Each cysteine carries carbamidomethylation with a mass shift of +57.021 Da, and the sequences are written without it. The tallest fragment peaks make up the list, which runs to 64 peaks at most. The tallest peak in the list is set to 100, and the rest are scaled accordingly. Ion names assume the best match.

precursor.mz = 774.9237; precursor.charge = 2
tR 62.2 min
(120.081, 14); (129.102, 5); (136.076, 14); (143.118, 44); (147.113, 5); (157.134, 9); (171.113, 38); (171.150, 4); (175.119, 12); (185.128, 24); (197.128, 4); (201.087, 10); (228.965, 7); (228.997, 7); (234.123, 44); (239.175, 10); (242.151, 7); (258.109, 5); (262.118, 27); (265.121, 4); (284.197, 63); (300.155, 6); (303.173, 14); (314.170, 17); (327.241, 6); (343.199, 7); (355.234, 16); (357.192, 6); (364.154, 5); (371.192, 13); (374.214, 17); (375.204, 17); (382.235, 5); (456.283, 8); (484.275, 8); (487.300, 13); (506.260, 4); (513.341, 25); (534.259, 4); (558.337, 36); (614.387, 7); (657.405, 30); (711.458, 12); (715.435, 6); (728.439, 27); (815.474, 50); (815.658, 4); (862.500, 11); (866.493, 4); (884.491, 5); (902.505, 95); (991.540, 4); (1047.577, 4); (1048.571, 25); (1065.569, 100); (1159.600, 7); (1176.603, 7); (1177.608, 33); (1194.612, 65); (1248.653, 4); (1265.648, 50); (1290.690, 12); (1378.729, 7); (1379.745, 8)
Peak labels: 136.08 = immonium Y | 143.12 = a2 | 157.13 = int(LA-CO) | 171.11 = b2 | 185.13 = int(LA) | 201.09 = int(AE) | 242.15 = int(AVA) | 284.20 = b3 | 314.17 = int(LAE) | 327.24 = a4 | 355.23 = b4 | 357.19 = y4-NH3 | 374.21 = y4 | 456.28 = a5 | 484.28 = b5 | 487.30 = y5 | 558.34 = y6 | 657.41 = y7 | 728.44 = y8 | 815.47 = y9 | 884.49 = y10-H2O | 902.51 = y10 | 1065.57 = y11 | 1176.60 = y12-H2O | 1194.61 = y12 | 1265.65 = y13 | 1378.73 = y14
Ranked matches:
#1 GILAEYSSAVALAGGR(me) | 45%
Precursor neutral mass: 1547.833 Da

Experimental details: Recorded for this sample: organism: Metallosphaera javensis; material: whole cells; treatment: none (host monoculture). Peptides were generated by digestion with trypsin. Instrument: Orbitrap Exploris 480; fragmentation: HCD.